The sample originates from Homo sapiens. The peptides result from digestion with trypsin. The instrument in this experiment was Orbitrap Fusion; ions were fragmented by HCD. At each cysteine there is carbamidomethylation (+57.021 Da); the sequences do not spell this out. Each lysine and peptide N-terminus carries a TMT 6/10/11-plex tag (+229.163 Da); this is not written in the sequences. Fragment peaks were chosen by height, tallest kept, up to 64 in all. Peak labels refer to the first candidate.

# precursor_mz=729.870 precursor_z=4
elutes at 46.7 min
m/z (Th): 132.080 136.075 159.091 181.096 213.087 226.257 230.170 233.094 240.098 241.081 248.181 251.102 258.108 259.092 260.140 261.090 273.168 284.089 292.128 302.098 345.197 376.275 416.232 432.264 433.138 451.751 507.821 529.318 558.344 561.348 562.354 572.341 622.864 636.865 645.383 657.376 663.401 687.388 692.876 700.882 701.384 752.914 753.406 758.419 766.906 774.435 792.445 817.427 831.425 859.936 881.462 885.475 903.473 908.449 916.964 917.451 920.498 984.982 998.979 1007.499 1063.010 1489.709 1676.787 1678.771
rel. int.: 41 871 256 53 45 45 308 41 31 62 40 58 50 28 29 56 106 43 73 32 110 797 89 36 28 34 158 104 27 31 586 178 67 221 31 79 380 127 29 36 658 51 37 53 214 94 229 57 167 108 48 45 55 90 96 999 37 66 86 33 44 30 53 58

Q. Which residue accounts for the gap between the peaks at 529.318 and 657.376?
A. They sit 128.058 apart, and that matches glutamine (Q) (residue mass 128.059).

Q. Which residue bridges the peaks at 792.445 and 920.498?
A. The gap amounts to 128.053; the matching residue is glutamine (Q) at residue mass 128.059.

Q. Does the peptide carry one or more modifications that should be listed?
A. Negative.

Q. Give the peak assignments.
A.
136.075	Imm-Y
159.091	Imm-W
230.170	intact tag
233.094	internal EM-CO
240.098	internal QE-H2O
241.081	internal EE-H2O
258.108	internal QE
259.092	internal EE
261.090	internal EM
273.168	y2-NH3++
284.089	internal EGD-H2O
292.128	internal YQ
302.098	internal EGD
345.197	b1
376.275	y1
416.232	b2
433.138	internal MEGD
451.751	y5-H2O++
507.821	b5++
529.318	b3
562.354	y2
572.341	b6++
636.865	b7++
657.376	b4
663.401	y3
692.876	b8-NH3++
701.384	b8++
766.906	b9++
774.435	y4-H2O
792.445	y4
831.425	b10++
859.936	b11++
903.473	y5-NH3
908.449	b12-H2O++
917.451	b12++
920.498	y5
998.979	b13++
1063.010	b14++

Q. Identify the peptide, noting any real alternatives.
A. DALQKEEEMEGDYQETWK
ID confidence: confident
Next best: none close

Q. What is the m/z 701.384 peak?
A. The peak at m/z 701.384 belongs to b8++, i.e. the first 8 residues (DALQKEEE), charge 2+.

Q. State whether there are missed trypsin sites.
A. Cleavage did not occur after K5; the total is 1.

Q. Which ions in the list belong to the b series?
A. b1, b2, b3, b4, b5, b6, b7, b8, b9, b10, b11, b12, b13 and b14.